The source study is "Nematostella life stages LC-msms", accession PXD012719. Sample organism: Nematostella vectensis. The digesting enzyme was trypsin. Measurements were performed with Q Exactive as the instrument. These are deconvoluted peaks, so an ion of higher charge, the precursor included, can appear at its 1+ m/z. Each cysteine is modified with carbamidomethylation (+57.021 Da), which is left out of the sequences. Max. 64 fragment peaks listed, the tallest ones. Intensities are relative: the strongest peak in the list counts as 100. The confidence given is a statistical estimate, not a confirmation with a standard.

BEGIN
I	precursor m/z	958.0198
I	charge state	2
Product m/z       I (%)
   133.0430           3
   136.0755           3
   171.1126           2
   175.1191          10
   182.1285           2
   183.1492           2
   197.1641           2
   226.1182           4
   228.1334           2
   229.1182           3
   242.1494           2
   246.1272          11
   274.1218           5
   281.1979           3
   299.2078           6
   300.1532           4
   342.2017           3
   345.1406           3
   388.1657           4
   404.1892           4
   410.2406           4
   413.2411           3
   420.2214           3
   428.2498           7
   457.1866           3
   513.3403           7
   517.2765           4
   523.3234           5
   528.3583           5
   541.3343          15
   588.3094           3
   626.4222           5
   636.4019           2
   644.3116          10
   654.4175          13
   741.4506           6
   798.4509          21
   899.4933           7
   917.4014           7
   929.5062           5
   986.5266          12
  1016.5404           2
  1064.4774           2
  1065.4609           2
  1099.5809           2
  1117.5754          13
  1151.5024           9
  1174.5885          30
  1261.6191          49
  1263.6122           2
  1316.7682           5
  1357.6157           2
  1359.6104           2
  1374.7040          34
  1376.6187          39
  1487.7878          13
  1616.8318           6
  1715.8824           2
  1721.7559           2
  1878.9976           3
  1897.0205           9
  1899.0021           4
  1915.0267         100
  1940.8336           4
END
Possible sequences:
1. KAVEILSGMSTPLALNDR (confident)
Calculated monoisotopic mass: 1914.0244 Da
Precursor mass error: +0.3 ppm
Share of listed intensity explained: 70%
Bonds covered: 12 of 17
Protein: T-complex protein 1 subunit delta (NEMVEDRAFT_v1g176357, A7T288)
Explained peaks: 171.1126 internal AV, 175.1191 y1, 182.1285 b2-18, 228.1334 internal LN, 229.1182 internal VE, 281.1979 b3-18, 299.2078 b3, 300.1532 internal AVE, 342.2017 internal VEI, 404.1892 y3, 410.2406 b4-18, 413.2411 internal AVEI, 428.2498 b4, 513.3403 a5, 517.2765 y4, 523.3234 b5-18, 541.3343 b5, 588.3094 y5, 626.4222 a6, 636.4019 b6-18, 654.4175 b6, 741.4506 b7, 798.4509 y7, 899.4933 y8, 929.5062 b9, 986.5266 y9, 1016.5404 b10, 1099.5809 b11-18, 1174.5885 y11, 1261.6191 y12, 1374.7040 y13, 1487.7878 y14, 1616.8318 y15, 1915.0267 prec